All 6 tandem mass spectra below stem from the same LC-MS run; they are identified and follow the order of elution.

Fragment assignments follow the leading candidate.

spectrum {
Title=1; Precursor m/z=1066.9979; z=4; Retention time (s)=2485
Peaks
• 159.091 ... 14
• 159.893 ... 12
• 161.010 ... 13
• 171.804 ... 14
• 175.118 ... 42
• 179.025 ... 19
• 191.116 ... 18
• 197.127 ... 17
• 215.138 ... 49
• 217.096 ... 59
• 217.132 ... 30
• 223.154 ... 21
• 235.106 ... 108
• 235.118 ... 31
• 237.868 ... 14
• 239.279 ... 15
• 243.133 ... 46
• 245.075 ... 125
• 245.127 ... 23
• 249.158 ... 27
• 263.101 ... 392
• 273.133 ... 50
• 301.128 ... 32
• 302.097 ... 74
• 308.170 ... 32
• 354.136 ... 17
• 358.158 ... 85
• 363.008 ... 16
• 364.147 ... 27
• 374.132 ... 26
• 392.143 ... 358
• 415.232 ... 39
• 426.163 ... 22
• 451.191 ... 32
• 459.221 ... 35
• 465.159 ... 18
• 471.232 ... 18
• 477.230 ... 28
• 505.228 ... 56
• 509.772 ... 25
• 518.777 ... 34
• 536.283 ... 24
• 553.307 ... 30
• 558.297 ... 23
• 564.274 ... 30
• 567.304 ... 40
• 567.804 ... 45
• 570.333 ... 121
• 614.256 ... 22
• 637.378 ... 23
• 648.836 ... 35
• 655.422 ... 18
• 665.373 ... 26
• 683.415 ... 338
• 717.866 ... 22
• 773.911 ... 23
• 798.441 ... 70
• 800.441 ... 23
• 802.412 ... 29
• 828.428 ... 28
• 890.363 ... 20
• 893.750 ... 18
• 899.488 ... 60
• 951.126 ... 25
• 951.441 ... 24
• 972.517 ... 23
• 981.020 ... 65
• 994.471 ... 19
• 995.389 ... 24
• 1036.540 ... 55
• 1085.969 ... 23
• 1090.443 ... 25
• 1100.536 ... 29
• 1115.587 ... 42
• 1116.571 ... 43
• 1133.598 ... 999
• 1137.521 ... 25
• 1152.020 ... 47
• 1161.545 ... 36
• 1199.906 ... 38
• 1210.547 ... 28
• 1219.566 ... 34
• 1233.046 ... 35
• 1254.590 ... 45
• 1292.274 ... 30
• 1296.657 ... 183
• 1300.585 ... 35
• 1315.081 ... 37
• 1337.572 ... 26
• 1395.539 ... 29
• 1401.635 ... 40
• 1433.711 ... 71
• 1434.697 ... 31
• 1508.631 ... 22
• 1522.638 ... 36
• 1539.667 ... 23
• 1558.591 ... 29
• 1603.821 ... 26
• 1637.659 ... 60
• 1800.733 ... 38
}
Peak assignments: 175.12 [y1 +R], 570.33 [y5], 683.42 [y6 +I], 798.44 [y7 +D], 899.49 [y8 +T], 1036.54 [y9 +H], 518.78 [y9 2+], 1133.60 [y10 +P], 567.30 [y10 2+], 1296.66 [y11 +Y], 648.84 [y11 2+], 1433.71 [y12 +H], 773.91 [y13 2+ +L], 1603.82 [y14 +G], 802.41 [y14 2+], 981.02 [y17 2+ +PFL], 1161.55 [y30 3+], 1199.91 [y31 3+ +N(+0.98)], 263.10 [b2 +FD], 392.14 [b3 +E], 505.23 [b4 +L], 553.31 [y5-NH3], 509.77 [y9-H2O 2+], 1115.59 [y10-H2O], 1116.57 [y10-NH3], 558.30 [y10-H2O 2+], 374.13 [b3-H2O], 1800.73 [b15-H2O], 235.11 [a2], 364.15 [a3], 477.23 [a4], 197.13 [int(PV)], 215.14 [int(EL-CO)], 217.13 [int(PF-CO)], 235.12 [int(PH)], 243.13 [int(EL)], 245.08 [int(DE)], 245.13 [int(PF)], 273.13 [int(HY-CO)], 301.13 [int(HY)], 302.10 [int(N(+0.98)GE)], 308.17 [int(GLH)], 354.14 [int(HTD)], 358.16 [int(DEL)], 415.23 [int(PFLG)], 451.19 [int(PHTD)], 465.16 [int(YN(+0.98)GE)], 471.23 [int(GLHY)], 564.27 [int(PHTDI)], 665.37 [int(PFLGLH)], 567.80 [y10 2+ iso1]
Rank 1: FDELYN(+0.98)GEVFAESC(+57.02)REDLEPFLGLHYPHTDIPVQAR
Confidence: highly likely
Alternative assignments: FDELYNGEVFAESC(+57.02)REDLEPFLGLHYPHTDIPVQAR via the M+1 peak (less likely)
Either deamidation, or the instrument picked a heavier isotope.

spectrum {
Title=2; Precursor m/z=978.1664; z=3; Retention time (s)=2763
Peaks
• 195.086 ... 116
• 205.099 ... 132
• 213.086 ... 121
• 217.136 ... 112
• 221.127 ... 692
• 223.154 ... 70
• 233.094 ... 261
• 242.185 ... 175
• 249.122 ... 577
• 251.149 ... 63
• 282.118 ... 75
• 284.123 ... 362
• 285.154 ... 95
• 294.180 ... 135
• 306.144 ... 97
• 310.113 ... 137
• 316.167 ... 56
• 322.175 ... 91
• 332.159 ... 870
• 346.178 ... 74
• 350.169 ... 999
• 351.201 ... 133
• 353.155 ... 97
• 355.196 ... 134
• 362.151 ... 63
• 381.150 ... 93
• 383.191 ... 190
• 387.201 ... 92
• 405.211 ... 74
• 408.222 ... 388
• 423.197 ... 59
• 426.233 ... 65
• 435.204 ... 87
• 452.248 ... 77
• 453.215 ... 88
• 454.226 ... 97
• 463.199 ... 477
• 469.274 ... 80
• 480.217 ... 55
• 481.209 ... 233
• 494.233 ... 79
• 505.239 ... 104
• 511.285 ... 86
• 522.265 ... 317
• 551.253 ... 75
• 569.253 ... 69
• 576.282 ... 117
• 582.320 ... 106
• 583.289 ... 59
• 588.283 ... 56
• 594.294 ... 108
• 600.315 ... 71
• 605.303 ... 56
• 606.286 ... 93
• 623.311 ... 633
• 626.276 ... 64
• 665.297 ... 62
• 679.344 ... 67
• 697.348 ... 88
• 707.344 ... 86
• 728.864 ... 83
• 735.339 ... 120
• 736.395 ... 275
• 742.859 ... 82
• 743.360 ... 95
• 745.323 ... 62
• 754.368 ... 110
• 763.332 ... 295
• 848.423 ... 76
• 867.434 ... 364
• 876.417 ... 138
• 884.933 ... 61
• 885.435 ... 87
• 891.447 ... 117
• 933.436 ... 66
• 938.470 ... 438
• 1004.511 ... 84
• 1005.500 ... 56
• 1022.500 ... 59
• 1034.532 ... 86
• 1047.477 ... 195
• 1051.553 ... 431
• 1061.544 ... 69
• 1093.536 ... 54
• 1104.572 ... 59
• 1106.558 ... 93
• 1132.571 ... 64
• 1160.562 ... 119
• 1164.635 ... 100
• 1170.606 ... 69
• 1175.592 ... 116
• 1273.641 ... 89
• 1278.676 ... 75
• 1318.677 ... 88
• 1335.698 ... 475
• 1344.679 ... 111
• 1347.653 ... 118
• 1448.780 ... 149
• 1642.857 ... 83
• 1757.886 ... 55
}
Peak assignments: 294.18 [y2 +FK], 351.20 [y3 +G], 408.22 [y4 +G], 522.27 [y5 +N], 623.31 [y6 +T], 736.40 [y7 +I], 867.43 [y8 +M], 938.47 [y9 +A], 1051.55 [y10 +L], 1164.64 [y11 +I], 1278.68 [y12 +N], 1335.70 [y13 +G], 1448.78 [y14 +I], 1642.86 [y16 +GH], 1757.89 [y17 +N(+0.98)], 249.12 [b2 +TF], 350.17 [b3 +T], 481.21 [b4 +M], 594.29 [b5 +I], 1005.50 [b9], 1104.57 [b10 +V], 1347.65 [b13 +AN(+0.98)G], 742.86 [b14 2+ +H], 884.93 [b17 2+ +IGN], 505.24 [y5-NH3], 605.30 [y6-H2O], 606.29 [y6-NH3], 1034.53 [y10-NH3], 1318.68 [y13-NH3], 332.16 [b3-H2O], 463.20 [b4-H2O], 576.28 [b5-H2O], 876.42 [b17-NH3 2+], 221.13 [a2], 322.18 [a3], 453.22 [a4], 195.09 [int(GH)], 205.10 [int(TM-CO)], 213.09 [int(PD)], 223.15 [int(HI-CO)], 233.09 [int(TM)], 242.19 [int(IK)], 251.15 [int(HI)], 284.12 [int(PDA)], 285.15 [int(IGN)], 310.11 [int(N(+0.98)GH)], 316.17 [int(LAM)], 346.18 [int(TMI)], 381.15 [int(AN(+0.98)GH)], 383.19 [int(PDAV)], 423.20 [int(N(+0.98)GHI)], 454.23 [int(PDAVA)], 569.25 [int(PDAVAN(+0.98))], 743.36 [b14 2+ iso1], 885.44 [b17 2+ iso1]
Rank 1: TFTMIKPDAVAN(+0.98)GHIGNILAMITNGGFK
Confidence: almost certain

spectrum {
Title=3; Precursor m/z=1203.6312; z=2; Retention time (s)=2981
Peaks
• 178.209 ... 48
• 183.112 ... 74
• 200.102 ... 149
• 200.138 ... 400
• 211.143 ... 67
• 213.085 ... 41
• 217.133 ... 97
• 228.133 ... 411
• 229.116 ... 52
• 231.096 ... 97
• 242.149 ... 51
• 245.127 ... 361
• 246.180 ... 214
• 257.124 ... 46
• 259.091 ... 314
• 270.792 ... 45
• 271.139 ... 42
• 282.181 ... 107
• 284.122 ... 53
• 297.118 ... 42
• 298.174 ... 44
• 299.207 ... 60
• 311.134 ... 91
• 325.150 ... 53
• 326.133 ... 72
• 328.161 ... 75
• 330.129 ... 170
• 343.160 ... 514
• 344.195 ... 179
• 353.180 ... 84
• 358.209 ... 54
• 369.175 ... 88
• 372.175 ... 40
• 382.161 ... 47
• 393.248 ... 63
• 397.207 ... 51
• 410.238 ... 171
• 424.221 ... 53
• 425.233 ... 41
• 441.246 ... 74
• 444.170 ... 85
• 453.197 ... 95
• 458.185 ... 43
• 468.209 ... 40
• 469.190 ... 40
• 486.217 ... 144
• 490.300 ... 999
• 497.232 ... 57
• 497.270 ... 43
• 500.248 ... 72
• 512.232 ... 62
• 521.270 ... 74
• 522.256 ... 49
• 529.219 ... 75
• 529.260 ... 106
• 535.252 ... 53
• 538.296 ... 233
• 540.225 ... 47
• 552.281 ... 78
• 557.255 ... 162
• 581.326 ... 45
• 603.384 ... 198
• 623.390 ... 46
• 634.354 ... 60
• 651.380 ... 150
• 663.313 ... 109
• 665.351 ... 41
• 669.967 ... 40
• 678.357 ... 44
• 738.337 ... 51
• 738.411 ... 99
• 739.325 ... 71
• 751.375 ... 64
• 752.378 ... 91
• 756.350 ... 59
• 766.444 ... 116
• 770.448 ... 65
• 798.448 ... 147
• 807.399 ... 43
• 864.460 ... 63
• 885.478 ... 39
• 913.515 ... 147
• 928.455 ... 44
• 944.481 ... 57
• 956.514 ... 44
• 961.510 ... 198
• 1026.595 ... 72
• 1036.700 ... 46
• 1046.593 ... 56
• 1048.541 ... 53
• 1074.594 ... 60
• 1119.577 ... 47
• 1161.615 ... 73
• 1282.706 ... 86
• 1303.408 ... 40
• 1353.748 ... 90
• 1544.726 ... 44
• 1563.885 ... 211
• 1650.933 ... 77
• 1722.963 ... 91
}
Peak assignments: 246.18 [y2 +VK], 393.25 [y3 +F], 490.30 [y4 +P], 603.38 [y5 +L], 766.44 [y6 +Y], 913.52 [y7 +F], 1026.60 [y8 +L], 1282.71 [y10 +QQ], 1353.75 [y11 +A], 1563.89 [y13 +PL], 228.13 [b2 +NI], 343.16 [b3 +D], 486.22 [b4 +E(+14.02)], 557.26 [b5 +A], 756.35 [b7 +QA], 325.15 [b3-H2O], 326.13 [b3-NH3], 468.21 [b4-H2O], 469.19 [b4-NH3], 540.23 [b5-NH3], 738.34 [b7-H2O], 739.33 [b7-NH3], 200.14 [a2], 529.26 [a5], 200.10 [int(AQ)], 211.14 [int(PL)], 217.13 [int(PF-CO)], 229.12 [int(ID)], 231.10 [int(DE(+14.02)-CO)], 242.15 [int(QL)], 245.13 [int(PF)], 257.12 [int(QQ)], 259.09 [int(DE(+14.02))], 271.14 [int(AQA)], 282.18 [int(PLA)], 298.17 [int(SPL)], 328.16 [int(AQQ)], 330.13 [int(DE(+14.02)A)], 344.20 [int(PFV)], 358.21 [int(LPF)], 372.18 [int(IDE(+14.02))], 410.24 [int(PLAQ)], 424.22 [int(LFY)], 441.25 [int(LAQQ)], 458.19 [int(DE(+14.02)AQ)], 521.27 [int(FYLP)], 538.30 [int(PLAQQ)], 552.28 [int(QLFY)], 651.38 [int(PLAQQL)]
Rank 1: NIDE(+14.02)AQASPLAQQLFYLPFVK
Confidence: highly likely

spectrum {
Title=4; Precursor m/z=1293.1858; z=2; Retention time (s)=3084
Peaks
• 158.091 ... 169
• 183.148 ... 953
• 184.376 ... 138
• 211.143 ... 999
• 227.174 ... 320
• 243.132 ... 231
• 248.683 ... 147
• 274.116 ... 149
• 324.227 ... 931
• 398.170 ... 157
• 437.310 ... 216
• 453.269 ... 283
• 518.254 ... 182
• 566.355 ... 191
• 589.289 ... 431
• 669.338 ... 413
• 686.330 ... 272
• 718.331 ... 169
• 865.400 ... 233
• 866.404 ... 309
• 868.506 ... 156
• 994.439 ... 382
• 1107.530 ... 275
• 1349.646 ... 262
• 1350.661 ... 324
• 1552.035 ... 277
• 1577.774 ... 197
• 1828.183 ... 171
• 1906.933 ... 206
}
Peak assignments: 518.25 [y5], 589.29 [y6 +A], 718.33 [y7 +E], 865.40 [y8 +F], 994.44 [y9 +E], 1107.53 [y10 +I], 1349.65 [y12 +EI], 227.17 [b2 +LL], 324.23 [b3 +P], 437.31 [b4 +I], 453.27 [int(PIIE)], 669.34 [int(PIIETD)], 866.40 [y8 iso1], 1350.66 [y12 iso1]
Rank 1: LLPIIETDLNIEIIEFEAGEANK via the M+1 peak
Confidence: highly likely

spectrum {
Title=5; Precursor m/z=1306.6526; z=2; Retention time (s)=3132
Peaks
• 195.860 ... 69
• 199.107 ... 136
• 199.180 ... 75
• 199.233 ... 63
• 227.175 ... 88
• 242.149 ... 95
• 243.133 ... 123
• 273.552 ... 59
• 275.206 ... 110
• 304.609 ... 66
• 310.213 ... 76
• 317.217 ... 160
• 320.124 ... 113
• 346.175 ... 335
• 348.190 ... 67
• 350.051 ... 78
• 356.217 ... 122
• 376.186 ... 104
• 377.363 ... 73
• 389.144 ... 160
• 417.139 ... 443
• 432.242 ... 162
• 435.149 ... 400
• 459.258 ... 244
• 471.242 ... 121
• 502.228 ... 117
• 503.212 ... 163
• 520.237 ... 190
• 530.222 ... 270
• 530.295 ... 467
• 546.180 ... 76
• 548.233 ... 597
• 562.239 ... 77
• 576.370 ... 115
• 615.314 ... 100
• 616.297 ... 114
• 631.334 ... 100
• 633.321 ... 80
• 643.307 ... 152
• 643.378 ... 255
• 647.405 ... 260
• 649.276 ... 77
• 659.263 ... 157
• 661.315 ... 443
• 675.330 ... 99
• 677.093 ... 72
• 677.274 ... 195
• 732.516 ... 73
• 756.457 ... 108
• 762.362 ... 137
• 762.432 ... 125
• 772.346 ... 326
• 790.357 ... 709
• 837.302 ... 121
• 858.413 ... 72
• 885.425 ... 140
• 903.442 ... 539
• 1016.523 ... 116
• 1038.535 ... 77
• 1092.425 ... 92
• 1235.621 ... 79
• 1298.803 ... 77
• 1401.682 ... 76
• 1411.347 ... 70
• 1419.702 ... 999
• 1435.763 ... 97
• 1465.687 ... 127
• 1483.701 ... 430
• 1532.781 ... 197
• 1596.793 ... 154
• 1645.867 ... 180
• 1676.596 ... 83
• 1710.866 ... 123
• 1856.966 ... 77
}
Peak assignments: 275.21 [y2 +KK], 576.37 [y5 +TTV], 647.41 [y6 +A], 762.43 [y7 +D], 1038.54 [y9 +EF], 1483.70 [y13], 1596.79 [y14 +L], 320.12 [b3 +N(+0.98)GF], 435.15 [b4 +D], 548.23 [b5 +L], 661.32 [b6 +I], 790.36 [b7 +E], 903.44 [b8 +I], 1016.52 [b9 +L], 1235.62 [y11-CH4SO], 1419.70 [y13-CH4SO], 1465.69 [y13-H2O], 1532.78 [y14-CH4SO], 1645.87 [y15-CH4SO], 417.14 [b4-H2O], 530.22 [b5-H2O], 643.31 [b6-H2O], 772.35 [b7-H2O], 885.43 [b8-H2O], 520.24 [a5], 633.32 [a6], 762.36 [a7], 199.18 [int(LI-CO)], 227.18 [int(LI)], 243.13 [int(IE)], 356.22 [int(LIE)], 376.19 [int(FDL)], 471.24 [int(DLIE)]
Rank 1: N(+0.98)GFDLIEILLPSNM(+15.99)EFDATTVKK
Confidence: almost certain

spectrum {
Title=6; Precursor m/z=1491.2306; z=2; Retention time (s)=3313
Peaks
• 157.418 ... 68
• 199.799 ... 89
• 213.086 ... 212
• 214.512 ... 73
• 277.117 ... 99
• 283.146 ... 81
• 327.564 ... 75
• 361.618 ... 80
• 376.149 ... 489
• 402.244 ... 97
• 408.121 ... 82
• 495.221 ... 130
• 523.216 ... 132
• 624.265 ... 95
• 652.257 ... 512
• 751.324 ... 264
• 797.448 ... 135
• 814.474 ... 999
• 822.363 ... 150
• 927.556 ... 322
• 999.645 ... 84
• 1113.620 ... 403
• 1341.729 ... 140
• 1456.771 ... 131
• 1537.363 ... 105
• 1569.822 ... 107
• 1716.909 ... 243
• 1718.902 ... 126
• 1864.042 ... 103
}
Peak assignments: 402.24 [y3 +QVR], 814.47 [y7], 927.56 [y8 +L], 1113.62 [y10 +GE], 1341.73 [y12 +EV], 1716.91 [y15 +FLD], 213.09 [b2 +(+26.02)-EG], 376.15 [b3 +Y], 523.22 [b4 +F], 652.26 [b5 +E], 751.32 [b6 +V], 822.36 [b7 +A], 797.45 [y7-NH3], 495.22 [a4], 624.27 [a5], 277.12 [int(FE)]
Rank 1: (+26.02)-EGYFEVADGGTIFLDEVGELPLTTQVR
Confidence: highly likely

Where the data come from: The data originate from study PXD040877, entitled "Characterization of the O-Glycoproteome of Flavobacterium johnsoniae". The sample material stems from Flavobacterium johnsoniae UW101. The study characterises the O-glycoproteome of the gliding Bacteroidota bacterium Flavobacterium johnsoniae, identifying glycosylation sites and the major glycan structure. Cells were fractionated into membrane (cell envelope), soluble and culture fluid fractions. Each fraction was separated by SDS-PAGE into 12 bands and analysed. Experimental condition: strain: UW101; material: soluble fraction; extract: SDS-PAGE gel bands, trypsin digest. The proteins underwent trypsin digestion. Instrument: Orbitrap Fusion Lumos.